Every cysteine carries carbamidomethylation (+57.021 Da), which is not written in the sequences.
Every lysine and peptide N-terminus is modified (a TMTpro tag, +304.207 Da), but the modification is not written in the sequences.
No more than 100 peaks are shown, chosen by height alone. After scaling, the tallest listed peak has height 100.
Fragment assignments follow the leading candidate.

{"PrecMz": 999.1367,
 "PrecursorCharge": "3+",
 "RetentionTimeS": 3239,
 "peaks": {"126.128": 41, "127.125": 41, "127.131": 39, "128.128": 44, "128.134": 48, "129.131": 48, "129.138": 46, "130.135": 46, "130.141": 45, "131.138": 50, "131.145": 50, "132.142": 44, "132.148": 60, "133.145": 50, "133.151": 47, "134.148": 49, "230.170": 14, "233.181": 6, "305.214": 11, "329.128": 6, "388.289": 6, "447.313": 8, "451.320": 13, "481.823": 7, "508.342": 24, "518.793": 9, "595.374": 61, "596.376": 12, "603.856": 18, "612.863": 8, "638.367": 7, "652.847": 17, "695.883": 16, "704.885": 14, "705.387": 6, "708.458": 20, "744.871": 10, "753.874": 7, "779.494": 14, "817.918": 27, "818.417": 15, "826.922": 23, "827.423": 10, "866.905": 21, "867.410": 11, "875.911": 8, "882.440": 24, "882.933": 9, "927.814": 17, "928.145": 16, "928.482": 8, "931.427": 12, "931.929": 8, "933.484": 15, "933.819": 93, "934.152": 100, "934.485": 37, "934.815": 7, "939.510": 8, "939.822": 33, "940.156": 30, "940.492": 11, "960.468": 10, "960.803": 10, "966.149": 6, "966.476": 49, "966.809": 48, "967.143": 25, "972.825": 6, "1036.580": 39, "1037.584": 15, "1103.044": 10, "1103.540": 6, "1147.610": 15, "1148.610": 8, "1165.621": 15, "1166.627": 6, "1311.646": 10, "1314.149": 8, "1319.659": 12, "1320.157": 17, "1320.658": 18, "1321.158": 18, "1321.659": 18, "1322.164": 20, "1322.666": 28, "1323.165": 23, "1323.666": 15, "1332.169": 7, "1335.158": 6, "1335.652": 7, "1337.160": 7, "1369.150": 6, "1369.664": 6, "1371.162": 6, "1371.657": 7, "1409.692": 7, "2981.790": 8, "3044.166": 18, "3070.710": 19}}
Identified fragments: 451.320 = y1, 508.342 = y2, 595.374 = y3, 708.458 = y4, 779.494 = y5, 1036.580 = y7, 518.793 = y7 2+, 1165.621 = y8, 1409.692 = y10, 447.313 = b2 2+, 652.847 = b5 2+, 1147.610 = y8-H2O, 481.823 = b3-H3PO4 2+, 603.856 = b5-H3PO4 2+, 744.871 = b7-H3PO4 2+, 866.905 = b9-H3PO4 2+, 931.427 = b10-H3PO4 2+, 966.476 = precursor-H3PO4 3+, 329.128 = PCA internal, 305.214 = whole tag, 126.128 = tag reporter, 127.125 = tag reporter, 127.131 = tag reporter, 128.128 = tag reporter, 128.134 = tag reporter, 129.131 = tag reporter, 129.138 = tag reporter, 130.135 = tag reporter, 130.141 = tag reporter, 131.138 = tag reporter, 131.145 = tag reporter, 132.142 = tag reporter, 132.148 = tag reporter, 133.145 = tag reporter, 133.151 = tag reporter, 134.148 = tag reporter, 596.376 = y3 isotope, 867.410 = b9-H3PO4 2+ isotope, 931.929 = b10-H3PO4 2+ isotope, 966.809 = precursor-H3PO4 3+ isotope, 967.143 = precursor-H3PO4 3+ 2nd isotope, 1037.584 = y7 isotope, 1148.610 = y8-H2O isotope, 1166.627 = y8 isotope
Putative peptide: KRS(+79.97)EDS(+79.97)DEDEPCAISGK [almost certain]
Theoretical neutral mass: 2994.3864 Da
Precursor error: +0.6 ppm
Intensity explained: 58%
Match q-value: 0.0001
Protein: Rho GTPase-activating protein 7 (Dlc1, Q9R0Z9)
Protein positions: 84-100
Species: Mus musculus
Order not fixed by the main ion series: K1-R2, S3-D5, S6-D7, E8-D9, P11-C12

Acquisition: The analysed material came from Mus musculus. Sample conditions: material: whole brain; time: postnatal day 21; extract: phosphopeptide immunoaffinity enrichment. Protease for the digest: trypsin. For these measurements the instrument was Orbitrap Fusion and fragmentation was done by HCD.